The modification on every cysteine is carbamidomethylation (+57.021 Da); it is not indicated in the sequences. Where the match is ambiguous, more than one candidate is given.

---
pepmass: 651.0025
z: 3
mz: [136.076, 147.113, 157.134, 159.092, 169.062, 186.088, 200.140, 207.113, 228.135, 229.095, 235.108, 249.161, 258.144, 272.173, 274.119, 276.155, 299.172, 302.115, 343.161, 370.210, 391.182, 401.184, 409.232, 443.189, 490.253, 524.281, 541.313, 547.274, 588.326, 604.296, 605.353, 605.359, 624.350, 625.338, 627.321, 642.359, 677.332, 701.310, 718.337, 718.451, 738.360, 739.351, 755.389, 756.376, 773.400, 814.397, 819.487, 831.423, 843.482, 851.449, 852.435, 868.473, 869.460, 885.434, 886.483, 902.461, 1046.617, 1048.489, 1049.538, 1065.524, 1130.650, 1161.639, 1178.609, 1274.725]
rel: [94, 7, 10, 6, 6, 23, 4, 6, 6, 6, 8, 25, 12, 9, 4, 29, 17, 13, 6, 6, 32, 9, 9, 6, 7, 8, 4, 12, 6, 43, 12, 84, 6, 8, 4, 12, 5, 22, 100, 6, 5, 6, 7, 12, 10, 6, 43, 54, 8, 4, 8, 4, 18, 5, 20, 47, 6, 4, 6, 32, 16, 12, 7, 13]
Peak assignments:
y1: 147.113
y2: 276.155
y3: 391.182
y4: 490.253
y5: 547.274
y6: 604.296
y7: 718.337
y8: 831.423
y9: 902.461
y10: 1065.524
y11: 1178.609
b2: 186.088
b3: 299.172
b4: 370.210
b5: 541.313
b6: 642.359
b7: 773.400
b8: 886.483
b9: 1049.538
y2-H2O: 258.144
y7-NH3: 701.310
y8-NH3: 814.397
y9-NH3: 885.434
y10-NH3: 1048.489
b2-NH3: 169.062
b5-NH3: 524.281
b6-H2O: 624.350
b6-NH3: 625.338
b7-H2O: 755.389
b7-NH3: 756.376
b8-H2O: 868.473
b8-NH3: 869.460
NL-CO internal: 200.140
YA-CO internal: 207.113
NL internal: 228.135
NGG internal: 229.095
YA internal: 235.108
immonium Y: 136.076
Assignment: ANLAK(carb)TMLYAINGGVDEK (confidence 0.90)
PTMs: carbamylation on K5
Monoisotopic mass: 1949.9881 Da
Cleavages seen: 16 of 17
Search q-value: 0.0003
Observed mass: 1949.986 Da
Order not shown by the fragments: A1-N2

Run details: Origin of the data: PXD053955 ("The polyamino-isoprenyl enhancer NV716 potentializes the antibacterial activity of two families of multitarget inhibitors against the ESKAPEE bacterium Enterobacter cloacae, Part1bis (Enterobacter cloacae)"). Sample: Enterobacter cloacae. Sample conditions: strain: ATCC 23355; material: cell lysate; extract: streptavidin enrichment of click-labelled proteins. Cleaved with trypsin. These spectra were measured on Q Exactive Plus. Fragment peaks have been charge-reduced to 1+ wherever their charge could be determined.